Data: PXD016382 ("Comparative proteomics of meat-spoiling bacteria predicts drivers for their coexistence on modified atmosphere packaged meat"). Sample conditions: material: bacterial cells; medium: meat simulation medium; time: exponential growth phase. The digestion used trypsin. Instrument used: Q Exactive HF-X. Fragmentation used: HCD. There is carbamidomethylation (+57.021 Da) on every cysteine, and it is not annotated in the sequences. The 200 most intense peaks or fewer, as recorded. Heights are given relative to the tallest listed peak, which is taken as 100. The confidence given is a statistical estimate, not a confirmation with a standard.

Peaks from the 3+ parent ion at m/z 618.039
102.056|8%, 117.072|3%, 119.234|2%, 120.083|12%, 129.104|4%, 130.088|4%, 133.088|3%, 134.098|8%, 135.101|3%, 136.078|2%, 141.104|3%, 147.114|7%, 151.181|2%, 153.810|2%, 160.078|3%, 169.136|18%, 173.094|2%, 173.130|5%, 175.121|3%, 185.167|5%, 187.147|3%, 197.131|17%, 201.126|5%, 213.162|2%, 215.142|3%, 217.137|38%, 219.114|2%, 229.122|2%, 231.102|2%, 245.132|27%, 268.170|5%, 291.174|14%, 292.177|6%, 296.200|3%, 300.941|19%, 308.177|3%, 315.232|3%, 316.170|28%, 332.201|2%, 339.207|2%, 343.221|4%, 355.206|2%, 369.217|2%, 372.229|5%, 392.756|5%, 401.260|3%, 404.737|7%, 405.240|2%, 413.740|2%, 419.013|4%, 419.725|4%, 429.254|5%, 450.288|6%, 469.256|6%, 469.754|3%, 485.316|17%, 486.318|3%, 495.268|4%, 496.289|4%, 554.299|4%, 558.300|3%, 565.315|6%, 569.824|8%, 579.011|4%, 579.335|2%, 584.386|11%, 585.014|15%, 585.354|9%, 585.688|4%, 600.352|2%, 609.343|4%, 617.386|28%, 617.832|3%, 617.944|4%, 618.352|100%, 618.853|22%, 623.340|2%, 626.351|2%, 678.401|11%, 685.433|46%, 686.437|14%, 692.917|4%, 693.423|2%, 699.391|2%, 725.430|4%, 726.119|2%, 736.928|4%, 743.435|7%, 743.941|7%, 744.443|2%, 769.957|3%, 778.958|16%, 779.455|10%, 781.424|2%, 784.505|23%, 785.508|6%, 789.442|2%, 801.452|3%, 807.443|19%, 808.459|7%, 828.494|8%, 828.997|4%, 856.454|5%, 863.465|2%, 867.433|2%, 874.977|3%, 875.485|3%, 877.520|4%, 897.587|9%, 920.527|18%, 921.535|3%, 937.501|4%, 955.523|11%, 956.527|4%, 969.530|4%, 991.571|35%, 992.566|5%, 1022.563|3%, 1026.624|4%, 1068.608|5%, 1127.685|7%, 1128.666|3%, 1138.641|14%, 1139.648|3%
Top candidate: VPVATGSLTELVTVLD(-18.01)KK
Certainty: probable
Elemental formula: C84H146N20O26
Explained intensity: 37%
Bond coverage: 14 of 17
Precursor neutral mass: 1851.095 Da
Identified fragments: E immonium at 102.056 | y1-H2O at 129.104 | y1-NH3 at 130.088 | y1 at 147.114 | a2 at 169.136 | b2 at 197.131 | PVA internal at 268.170 | b3 at 296.200 | LD(-18.01)K internal at 339.207 | y6(2+) at 343.221 | y3-NH3 at 355.206 | PVAT internal at 369.217 | y3 at 372.229 | y7(2+) at 392.756 | y4 at 485.316 | y4 isotope at 486.318 | y5 at 584.386 | y17(3+) at 585.014 | y17(3+) isotope at 585.354 | y17(3+) 2nd isotope at 585.688 | y6 at 685.433 | y6 isotope at 686.437 | y13(2+) at 692.917 | y13(2+) isotope at 693.423 | b8 at 725.430 | y14(2+) at 743.435 | y14(2+) isotope at 743.941 | y14(2+) 2nd isotope at 744.443 | y15-H2O(2+) at 769.957 | y15(2+) at 778.958 | y15(2+) isotope at 779.455 | y7 at 784.505 | y7 isotope at 785.508 | b9-H2O at 808.459 | y16(2+) at 828.494 | y16(2+) isotope at 828.997 | y8 at 897.587 | b10-H2O at 937.501 | b10 at 955.523 | b10 isotope at 956.527 | y9 at 1026.624 | b11 at 1068.608 | y10 at 1127.685